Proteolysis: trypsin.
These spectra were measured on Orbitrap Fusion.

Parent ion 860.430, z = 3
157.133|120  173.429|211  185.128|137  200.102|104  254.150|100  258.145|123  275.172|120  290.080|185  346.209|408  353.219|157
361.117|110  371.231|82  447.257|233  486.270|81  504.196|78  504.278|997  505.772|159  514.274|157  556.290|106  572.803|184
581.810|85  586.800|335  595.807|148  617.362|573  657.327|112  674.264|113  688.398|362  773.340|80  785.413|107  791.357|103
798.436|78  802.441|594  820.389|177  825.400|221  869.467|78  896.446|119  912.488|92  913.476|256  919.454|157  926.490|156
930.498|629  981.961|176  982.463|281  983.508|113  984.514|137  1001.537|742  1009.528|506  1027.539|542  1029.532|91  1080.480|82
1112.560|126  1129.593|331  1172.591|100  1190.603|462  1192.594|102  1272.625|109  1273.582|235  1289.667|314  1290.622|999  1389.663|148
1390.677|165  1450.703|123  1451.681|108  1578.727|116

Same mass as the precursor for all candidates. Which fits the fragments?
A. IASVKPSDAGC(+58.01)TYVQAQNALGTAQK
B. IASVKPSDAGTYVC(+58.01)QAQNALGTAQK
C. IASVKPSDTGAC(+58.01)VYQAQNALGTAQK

IASVKPSDAGTYVC(+58.01)QAQNALGTAQK, choice B.

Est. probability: 99%
Fragment matches: y(12) 1290.62; y(5) 504.28; y(10) 1001.54; y(9) 930.50; y(8) 802.44; y(6) 617.36; b(11) 1027.54; b(11)-H2O 1009.53; b(12) 1190.60; y(3) 346.21; y(7) 688.40; b(12)-H2O^2 586.80; y(11) 1129.59; b(13) 1289.67; b(19)^2 13C 982.46; y(9)-NH3 913.48; y(12)-NH3 1273.58; y(4) 447.26; b(16)^2 825.40; int C(+58.01)Q 290.08; b(19)^2 981.96; y(13) 13C 1390.68; b(11)^2 514.27; b(4)-H2O 353.22; b(10) 926.49; b(12)^2 595.81; y(13) 1389.66; b(2) 185.13; y(10)-NH3 984.51; y(11)-NH3 1112.56; b(14) 1450.70; y(2)-NH3 258.15; a(2) 157.13; y(2) 275.17; b(15) 1578.73; int C(+58.01)QA 361.12; y(8)-NH3 785.41; y(11)-H2O^2 556.29; int QA 200.10; b(12)-H2O 1172.59; b(3)-H2O 254.15; y(9)-H2O 912.49; b(4) 371.23; y(5)-H2O 486.27; b(9) 869.47; b(8) 798.44